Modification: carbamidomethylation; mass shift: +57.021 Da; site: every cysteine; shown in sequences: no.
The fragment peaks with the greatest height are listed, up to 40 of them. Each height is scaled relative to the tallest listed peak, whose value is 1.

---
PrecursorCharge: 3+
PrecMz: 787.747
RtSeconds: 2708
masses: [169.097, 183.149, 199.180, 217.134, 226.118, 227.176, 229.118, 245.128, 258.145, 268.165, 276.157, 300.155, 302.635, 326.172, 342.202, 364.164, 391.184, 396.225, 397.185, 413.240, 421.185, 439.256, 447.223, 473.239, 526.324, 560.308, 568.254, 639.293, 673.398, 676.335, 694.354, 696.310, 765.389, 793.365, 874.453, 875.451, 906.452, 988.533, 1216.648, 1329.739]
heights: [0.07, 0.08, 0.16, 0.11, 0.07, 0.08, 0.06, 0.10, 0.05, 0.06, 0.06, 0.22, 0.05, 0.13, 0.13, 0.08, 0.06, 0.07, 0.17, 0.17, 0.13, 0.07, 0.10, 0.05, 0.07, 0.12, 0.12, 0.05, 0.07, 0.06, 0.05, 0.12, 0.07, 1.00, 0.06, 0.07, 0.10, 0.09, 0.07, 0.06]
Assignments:
364.164  y3
421.185  y4
568.254  y5
639.293  y6
696.310  y7
793.365  y8
397.185  y8 2+
906.452  y9
227.176  b2
342.202  b3
413.240  b4
526.324  b5
673.398  b6
199.180  a2
169.097  int PA
217.134  int FP-CO
226.118  int PGA
229.118  int LD
245.128  int FP
268.165  int PAV
300.155  int LDA
396.225  int PAVQ
447.223  int DALF
Sequences that fit:
1. ILDALFPAVQGGTTAIPGAFGCGK 99%
PTMs: only the fixed ones
Explained intensity: 73%
Backbone bonds with an ion: 12 of 23
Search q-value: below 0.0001
Source protein: H(+)-transporting two-sector ATPase (EmuJ_000183100, A0A087W0E8)
Protein positions: 235-258
Precursor neutral mass: 2360.219 Da

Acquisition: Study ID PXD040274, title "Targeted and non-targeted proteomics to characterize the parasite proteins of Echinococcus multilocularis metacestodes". The sample derives from Echinococcus multilocularis. The study characterises the proteome of in vitro grown Echinococcus multilocularis metacestodes, comparing vesicle tissue, vesicle fluid and conditioned culture medium, plus vesicle fluid from infected mice, and uses targeted proteomics to follow uptake of HA-tagged antigen B subunits. Experimental condition: material: metacestode vesicle tissue; method: nanoLC C18, Q Exactive, data-dependent label-free. Cleaved with trypsin. How were the ions fragmented? By HCD.